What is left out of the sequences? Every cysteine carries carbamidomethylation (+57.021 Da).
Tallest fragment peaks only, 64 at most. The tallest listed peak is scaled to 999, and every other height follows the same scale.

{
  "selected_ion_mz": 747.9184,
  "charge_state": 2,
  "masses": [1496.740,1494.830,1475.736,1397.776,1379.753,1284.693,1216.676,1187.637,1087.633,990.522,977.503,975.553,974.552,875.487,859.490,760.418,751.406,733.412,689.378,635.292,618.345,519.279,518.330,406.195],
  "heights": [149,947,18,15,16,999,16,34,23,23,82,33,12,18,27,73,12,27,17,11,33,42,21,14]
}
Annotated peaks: 751.406 -> y6, 977.503 -> y8, 1187.637 -> y10, 1284.693 -> y11, 1397.776 -> y12, 518.330 -> b5, 1379.753 -> y12-H2O, 1494.830 -> prec
Suggested sequence: PLPPLPEYGGK[Lactyl]VR, possible, 40% / other, possible, 60%
Measured neutral mass: 1493.822 Da

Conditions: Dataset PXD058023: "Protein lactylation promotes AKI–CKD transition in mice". The sample under study is from Mus musculus. Proteolysis was carried out with trypsin. Mass spectrometer: timsTOF Pro. Peaks come from MaxQuant's processed lists, in which most multiply charged fragments are given as 1+.